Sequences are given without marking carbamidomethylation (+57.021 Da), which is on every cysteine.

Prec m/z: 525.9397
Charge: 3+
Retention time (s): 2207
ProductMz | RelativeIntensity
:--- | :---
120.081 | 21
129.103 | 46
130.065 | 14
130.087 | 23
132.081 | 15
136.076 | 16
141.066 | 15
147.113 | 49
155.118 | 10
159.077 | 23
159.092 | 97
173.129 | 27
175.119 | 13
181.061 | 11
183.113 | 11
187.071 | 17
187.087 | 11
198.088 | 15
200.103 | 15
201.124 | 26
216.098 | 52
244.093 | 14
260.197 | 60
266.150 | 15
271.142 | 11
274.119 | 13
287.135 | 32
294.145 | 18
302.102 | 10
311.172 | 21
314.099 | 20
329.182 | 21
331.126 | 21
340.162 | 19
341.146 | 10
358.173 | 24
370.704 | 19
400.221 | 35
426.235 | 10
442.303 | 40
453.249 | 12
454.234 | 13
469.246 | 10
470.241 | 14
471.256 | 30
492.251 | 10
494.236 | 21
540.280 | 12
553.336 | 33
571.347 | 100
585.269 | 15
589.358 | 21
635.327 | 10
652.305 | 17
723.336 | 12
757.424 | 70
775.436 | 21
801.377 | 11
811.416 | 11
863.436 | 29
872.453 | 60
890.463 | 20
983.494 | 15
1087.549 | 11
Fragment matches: 147.113 = y1 +K, 260.197 = y2 +L, 589.358 = y5 +ETV, 775.436 = y6 +W, 890.463 = y7 +D, 201.124 = b2 +LS, 329.182 = b3 +Q, 400.221 = b4 +A, 471.256 = b5 +A, 801.377 = b8 +SQD, 129.103 = y1-H2O, 130.087 = y1-NH3, 442.303 = y4-H2O, 571.347 = y5-H2O, 757.424 = y6-H2O, 872.453 = y7-H2O, 1087.549 = y9-H2O, 183.113 = b2-H2O, 311.172 = b3-H2O, 453.249 = b5-H2O, 454.234 = b5-NH3, 540.280 = b6-H2O, 173.129 = a2, 141.066 = AS-H2O internal, 159.077 = AS internal, 198.088 = SQ-H2O internal, 200.103 = QA internal, 216.098 = SQ internal, 244.093 = QD internal, 271.142 = QAA internal, 287.135 = SQA internal, 331.126 = SQD internal, 358.173 = SQAA internal, 159.092 = imm(W)
Peptide matches:
- LSQAASQDWETVLK, probability 0.99
Elemental formula: C69H110N18O24
Error: +2.0 ppm
Share of listed intensity explained: 70%
Protein match: Doublecortin domain-containing protein 2B (DCDC2B, A2VCK2)
Location: 148-161
Order not shown by the fragments: L1-S2, S6-Q7, E10-V12

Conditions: The sample derives from Homo sapiens. Digestion: trypsin. Fragmentation: HCD.